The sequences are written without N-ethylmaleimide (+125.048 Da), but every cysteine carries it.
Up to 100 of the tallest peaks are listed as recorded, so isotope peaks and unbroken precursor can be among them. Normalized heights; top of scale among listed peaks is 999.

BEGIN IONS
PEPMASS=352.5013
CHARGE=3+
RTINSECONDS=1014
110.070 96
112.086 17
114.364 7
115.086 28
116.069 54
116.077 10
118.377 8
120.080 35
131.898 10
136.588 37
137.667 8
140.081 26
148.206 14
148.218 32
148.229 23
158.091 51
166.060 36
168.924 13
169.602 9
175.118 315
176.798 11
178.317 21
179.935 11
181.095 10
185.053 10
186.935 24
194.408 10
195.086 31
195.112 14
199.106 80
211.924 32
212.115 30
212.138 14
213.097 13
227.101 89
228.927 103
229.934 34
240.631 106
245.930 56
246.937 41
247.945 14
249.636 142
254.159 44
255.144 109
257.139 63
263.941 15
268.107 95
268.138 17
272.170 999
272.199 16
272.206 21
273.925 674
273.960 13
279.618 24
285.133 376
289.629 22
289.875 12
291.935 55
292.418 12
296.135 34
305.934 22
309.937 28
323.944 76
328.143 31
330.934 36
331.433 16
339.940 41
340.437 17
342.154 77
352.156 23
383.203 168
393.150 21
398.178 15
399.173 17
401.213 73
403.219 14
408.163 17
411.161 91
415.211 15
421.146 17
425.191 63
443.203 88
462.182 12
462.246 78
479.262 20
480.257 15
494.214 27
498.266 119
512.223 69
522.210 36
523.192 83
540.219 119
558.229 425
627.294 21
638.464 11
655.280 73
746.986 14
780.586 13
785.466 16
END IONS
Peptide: FHGTDPEPR, 99%
Modified residues: none
Molecular formula: C46H66N14O15
Calculated monoisotopic mass: 1054.4832 Da
Precursor error: -1.1 ppm
Bonds covered: 7 of 8
Residues whose order the peaks leave open: F1-H2
Labelled peaks: y1 = 175.12 | y2 = 272.17 | y2^2 = 136.59 | y3 = 401.21 | y4 = 498.27 | y4^2 = 249.64 | b2 = 285.13 | b3 = 342.15 | b4 = 443.20 | b5 = 558.23 | b5^2 = 279.62 | b6 = 655.28 | b6^2 = 328.14 | y1-NH3 = 158.09 | y2-H2O = 254.16 | y2-NH3 = 255.14 | y3-H2O = 383.20 | y4-H2O = 480.26 | y4-H2O^2 = 240.63 | b4-H2O = 425.19 | b4-H2O^2 = 213.10 | b5-H2O = 540.22 | a2 = 257.14 | HG internal = 195.09 | PE-CO internal = 199.11 | PE internal = 227.10 | HGT internal = 296.14 | HGTD internal = 411.16 | imm H = 110.07 | imm R-NH3 = 112.09 | imm F = 120.08

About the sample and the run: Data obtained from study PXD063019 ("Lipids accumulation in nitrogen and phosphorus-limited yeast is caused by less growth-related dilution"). Species listed for the study: Yarrowia lipolytica and Rhodotorula toruloides. The sample: strain: IFO0880; material: cells; method: label-free data-dependent acquisition, Orbitrap Fusion Lumos. The protein sample was treated with trypsin for digestion. Fragmentation method: HCD.